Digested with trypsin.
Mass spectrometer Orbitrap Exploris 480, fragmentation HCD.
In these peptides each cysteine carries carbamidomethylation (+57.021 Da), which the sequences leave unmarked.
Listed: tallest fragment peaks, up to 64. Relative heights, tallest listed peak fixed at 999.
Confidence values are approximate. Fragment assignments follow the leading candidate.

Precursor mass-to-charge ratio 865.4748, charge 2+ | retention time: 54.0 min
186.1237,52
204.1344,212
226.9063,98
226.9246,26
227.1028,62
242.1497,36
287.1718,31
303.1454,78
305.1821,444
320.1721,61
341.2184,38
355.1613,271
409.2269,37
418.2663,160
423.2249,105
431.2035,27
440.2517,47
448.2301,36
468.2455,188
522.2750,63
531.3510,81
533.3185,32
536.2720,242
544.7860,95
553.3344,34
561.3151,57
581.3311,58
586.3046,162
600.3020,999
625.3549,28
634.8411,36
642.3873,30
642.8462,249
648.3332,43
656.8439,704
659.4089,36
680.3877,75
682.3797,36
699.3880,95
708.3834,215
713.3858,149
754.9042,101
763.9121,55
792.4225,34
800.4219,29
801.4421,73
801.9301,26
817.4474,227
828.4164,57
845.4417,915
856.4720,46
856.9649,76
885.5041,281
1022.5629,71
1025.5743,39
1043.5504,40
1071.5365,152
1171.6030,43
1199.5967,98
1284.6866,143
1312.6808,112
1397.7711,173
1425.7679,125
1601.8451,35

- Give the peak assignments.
  204.1344,y_2
305.1821,y_3
418.2663,y_4
531.3510,y_5
659.4089,y_6
885.5041,y_8
1022.5629,y_9
320.1721,b_2
448.2301,b_3
561.3151,b_4
708.3834,b_5
845.4417,b_6
1071.5365,b_8
536.2720,b_8++
1199.5967,b_9
600.3020,b_9++
1312.6808,b_10
656.8439,b_10++
1425.7679,b_11
713.3858,b_11++
763.9121,b_12++
792.4225,b_13++
186.1237,y_2-H2O
287.1718,y_3-H2O
642.3873,y_6-NH3
303.1454,b_2-NH3
431.2035,b_3-NH3
828.4164,b_6-NH3
648.3332,b_10-NH3++
754.9042,b_12-H2O++
533.3185,a_4
680.3877,a_5
817.4474,a_6
1171.6030,a_9
1284.6866,a_10
1397.7711,a_11
856.4720,precursor-H2O++
856.9649,precursor-NH3++
227.1028,internal PE
242.1497,internal QL
355.1613,internal PEQ
468.2455,internal PEQL
581.3311,internal PEQLI
682.3797,internal PEQLIT

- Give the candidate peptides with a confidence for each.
  YRQLFHPEQLITGK
Probability correct: 85%
Also possible: YRQIFHPEQLITGK (10%)
The I/L forms fit the peaks equally well.

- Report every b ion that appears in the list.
  b2, b3, b4, b5, b6, b8, b9, b10, b11, b12 and b13.